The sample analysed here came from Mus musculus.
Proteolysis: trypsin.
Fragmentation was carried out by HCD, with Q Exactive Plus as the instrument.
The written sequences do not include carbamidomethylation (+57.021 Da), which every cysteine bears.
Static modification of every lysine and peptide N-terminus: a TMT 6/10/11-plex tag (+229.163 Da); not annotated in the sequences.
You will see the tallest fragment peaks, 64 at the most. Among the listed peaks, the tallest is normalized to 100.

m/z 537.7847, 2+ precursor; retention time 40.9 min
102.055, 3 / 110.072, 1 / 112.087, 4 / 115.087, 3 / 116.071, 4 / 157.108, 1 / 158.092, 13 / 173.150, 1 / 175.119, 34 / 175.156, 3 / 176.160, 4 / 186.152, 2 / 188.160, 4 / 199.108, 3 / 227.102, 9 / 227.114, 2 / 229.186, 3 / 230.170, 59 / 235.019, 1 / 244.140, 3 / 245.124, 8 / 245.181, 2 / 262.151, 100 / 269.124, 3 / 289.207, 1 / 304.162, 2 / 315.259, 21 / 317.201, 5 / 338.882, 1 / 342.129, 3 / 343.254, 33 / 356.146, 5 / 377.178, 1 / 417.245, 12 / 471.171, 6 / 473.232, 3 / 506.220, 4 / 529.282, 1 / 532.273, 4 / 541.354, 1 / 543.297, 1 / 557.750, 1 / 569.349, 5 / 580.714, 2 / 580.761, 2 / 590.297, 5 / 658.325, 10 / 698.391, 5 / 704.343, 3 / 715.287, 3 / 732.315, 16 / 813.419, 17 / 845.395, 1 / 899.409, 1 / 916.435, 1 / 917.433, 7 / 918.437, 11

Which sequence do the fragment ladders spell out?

Neutral precursor mass: 1073.555 Da, from m/z 537.7847 at charge 2+.

Series: y; read from: C-terminus; start: water plus a proton (19.018):
y1 175.119: +156.101 = R
y2 262.151: +87.032 = S
y3 377.178: +115.027 = D
y4 506.220: +129.042 = E
y6 732.315: +226.095 = perhaps E + P (order unknown)
Step from the final y ion to the whole peptide (MH+): 342.25 = L/I with the terminal +229.16

From a start of one proton (1.007), the b ions read from the N-terminal end:
b1 343.254: +342.247 = L/I with the terminal +229.16
b3 569.349: +226.095 = perhaps E + P (order unknown)
b4 698.391: +129.042 = E
b5 813.419: +115.028 = D
Subtracting water and the last b ion from MH+: 243.13 = perhaps R + S (order unknown)

These singly charged ions give only part of the sequence: L[gap 226.095]EDSR. I and L are not distinguished.

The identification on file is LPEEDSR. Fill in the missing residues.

PE accounts for the 226.095 gap (calc. 226.095).
Calculated mass 1073.556 Da; observed 1073.555 Da.

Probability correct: 0.98
Peak assignments:
y2 262.151
cleaved tag 230.170
y1 175.119
b1 343.254
a1 315.259
b5 813.419
y6 732.315
y1-NH3 158.092
int PE 227.102
y2-NH3 245.124
int PEED 471.171
int PEE 356.146
b4 698.391
b3 569.349
imm R-NH3 112.087
y4 506.220
imm E 102.055
y2-H2O 244.140
y6-NH3 715.287
int PE-CO 199.108
y3 377.178
y1-H2O 157.108
a3 541.354